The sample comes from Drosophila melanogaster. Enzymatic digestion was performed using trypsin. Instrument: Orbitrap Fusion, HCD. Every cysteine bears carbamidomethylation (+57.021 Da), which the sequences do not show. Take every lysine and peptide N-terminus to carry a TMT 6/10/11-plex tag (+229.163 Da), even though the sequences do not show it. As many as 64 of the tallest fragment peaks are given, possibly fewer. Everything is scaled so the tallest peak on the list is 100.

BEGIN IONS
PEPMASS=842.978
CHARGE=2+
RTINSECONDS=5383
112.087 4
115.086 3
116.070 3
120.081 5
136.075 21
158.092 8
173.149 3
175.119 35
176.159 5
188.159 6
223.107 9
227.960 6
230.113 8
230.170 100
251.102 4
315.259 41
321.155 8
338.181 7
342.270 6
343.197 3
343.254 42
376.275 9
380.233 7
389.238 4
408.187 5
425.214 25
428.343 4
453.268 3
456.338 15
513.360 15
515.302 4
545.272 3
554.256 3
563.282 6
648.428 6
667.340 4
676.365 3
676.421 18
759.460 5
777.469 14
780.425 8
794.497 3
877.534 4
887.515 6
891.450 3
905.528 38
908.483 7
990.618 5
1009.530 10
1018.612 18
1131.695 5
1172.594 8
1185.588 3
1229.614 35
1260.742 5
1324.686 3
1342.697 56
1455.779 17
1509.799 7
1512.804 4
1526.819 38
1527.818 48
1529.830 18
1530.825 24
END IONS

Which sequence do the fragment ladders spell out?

Neutral mass 1683.941 Da (precursor m/z 842.978, 2+).

Series: y; read from: C-terminus; start: water plus a proton (19.018):
y1 175.119: +156.101 = R
y2 338.181: +163.062 = Y
y3 425.214: +87.033 = S
y4 554.256: +129.042 = E
y5 667.340: +113.084 = L/I
y6 780.425: +113.085 = L/I
y7 908.483: +128.058 = Q
y8 1009.530: +101.047 = T
y9 1172.594: +163.064 = Y
y10 1229.614: +57.020 = G
y11 1342.697: +113.083 = L/I
End of the y ladder to MH+: 342.25 = L/I with the terminal +229.16

The b-ion series, read from the N-terminus, with a start of 1.007 (one proton):
b1 343.254: +342.247 = L/I with the terminal +229.16
b2 456.338: +113.084 = L/I
b3 513.360: +57.022 = G
b4 676.421: +163.061 = Y
b5 777.469: +101.048 = T
b6 905.528: +128.059 = Q
b7 1018.612: +113.084 = L/I
b8 1131.695: +113.083 = L/I
b9 1260.742: +129.047 = E
Last b -> MH+ - H2O (whole peptide): 406.20 = a gap of unknown composition

ILGYTQLLESYR, calculated mass 1683.940 Da, is the peptide that was matched. Telling L from I takes more than these masses.

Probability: 99%
Ion assignments:
112.087 imm(R-NH3)
136.075 imm(Y)
158.092 y1-NH3
175.119 y1
223.107 int. SY-CO
230.113 int. TQ
230.170 whole tag
251.102 int. SY
315.259 a1
321.155 y2-NH3
338.181 y2
343.197 int. TQL
343.254 b1
408.187 y3-NH3
425.214 y3
428.343 a2
456.338 b2
513.360 b3
554.256 y4
648.428 a4
667.340 y5
676.421 b4
759.460 b5-H2O
777.469 b5
780.425 y6
877.534 a6
887.515 b6-H2O
891.450 y7-NH3
905.528 b6
908.483 y7
990.618 a7
1009.530 y8
1018.612 b7
1131.695 b8
1172.594 y9
1229.614 y10
1260.742 b9
1324.686 y11-H2O
1342.697 y11